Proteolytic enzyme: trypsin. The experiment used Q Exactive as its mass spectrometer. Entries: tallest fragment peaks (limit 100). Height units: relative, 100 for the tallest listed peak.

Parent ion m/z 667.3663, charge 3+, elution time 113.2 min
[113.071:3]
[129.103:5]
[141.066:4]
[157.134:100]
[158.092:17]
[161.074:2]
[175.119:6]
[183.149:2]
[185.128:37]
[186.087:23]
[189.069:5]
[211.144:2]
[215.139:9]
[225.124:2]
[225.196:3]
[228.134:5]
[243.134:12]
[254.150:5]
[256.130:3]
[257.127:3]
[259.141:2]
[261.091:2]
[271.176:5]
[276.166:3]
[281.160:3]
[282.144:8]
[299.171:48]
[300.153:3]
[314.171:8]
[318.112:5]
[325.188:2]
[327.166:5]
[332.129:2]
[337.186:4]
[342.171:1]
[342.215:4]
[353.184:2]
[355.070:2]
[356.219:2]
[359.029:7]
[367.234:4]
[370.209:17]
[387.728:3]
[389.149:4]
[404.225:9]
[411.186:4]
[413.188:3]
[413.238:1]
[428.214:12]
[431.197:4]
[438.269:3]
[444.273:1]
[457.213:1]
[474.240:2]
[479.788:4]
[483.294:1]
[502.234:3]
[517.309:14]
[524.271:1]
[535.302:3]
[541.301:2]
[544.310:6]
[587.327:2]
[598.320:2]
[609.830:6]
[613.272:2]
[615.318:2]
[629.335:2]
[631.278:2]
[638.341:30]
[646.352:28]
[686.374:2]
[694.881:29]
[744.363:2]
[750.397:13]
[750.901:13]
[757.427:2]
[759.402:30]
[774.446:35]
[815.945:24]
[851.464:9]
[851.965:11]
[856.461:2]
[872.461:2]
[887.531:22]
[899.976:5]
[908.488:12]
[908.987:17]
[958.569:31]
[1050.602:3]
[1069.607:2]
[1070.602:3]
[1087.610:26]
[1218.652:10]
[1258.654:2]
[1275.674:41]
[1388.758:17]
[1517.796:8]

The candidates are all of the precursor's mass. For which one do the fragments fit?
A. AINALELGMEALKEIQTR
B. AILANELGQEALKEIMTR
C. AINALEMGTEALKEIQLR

Option A: AINALELGMEALKEIQTR. Matched ions (b and y): 28 for A, 13 for B and 12 for C.

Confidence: 0.99
Annotation:
mz,ion
157.134,a2
158.092,y1-17
161.074,internal GM-28
175.119,y1
185.128,b2
186.087,internal NA
189.069,internal GM
215.139,internal LE-28
225.124,internal LE-18
228.134,internal IN
243.134,internal LE
259.141,y2-17
261.091,internal ME
271.176,a3
276.166,y2
281.160,b3-18
282.144,b3-17
299.171,b3
300.153,internal ELG
314.171,internal ALE
318.112,internal GME
332.129,internal MEA
342.215,a4
353.184,b4-17
356.219,internal LEL
370.209,b4
387.728,y6(2+)
389.149,internal GMEA
404.225,y3
413.238,internal LELG
428.214,internal NALE
431.197,internal ELGM
444.273,y7(2+)
479.788,y8(2+)
483.294,b5
517.309,y4
535.302,y9-18(2+)
544.310,y9(2+)
609.830,y10(2+)
638.341,y11(2+)
646.352,y5
686.374,y12-17(2+)
694.881,y12(2+)
750.397,y13-18(2+)
750.901,y13-18(2+) 13C
757.427,y6-17
759.402,y13(2+)
774.446,y6
815.945,y14(2+)
851.464,y15(2+)
851.965,y15(2+) 13C
887.531,y7
899.976,y16-17(2+)
908.488,y16(2+)
908.987,y16(2+) 13C
958.569,y8
1069.607,y9-18
1070.602,y9-18 13C
1087.610,y9
1218.652,y10
1258.654,y11-17
1275.674,y11
1388.758,y12
1517.796,y13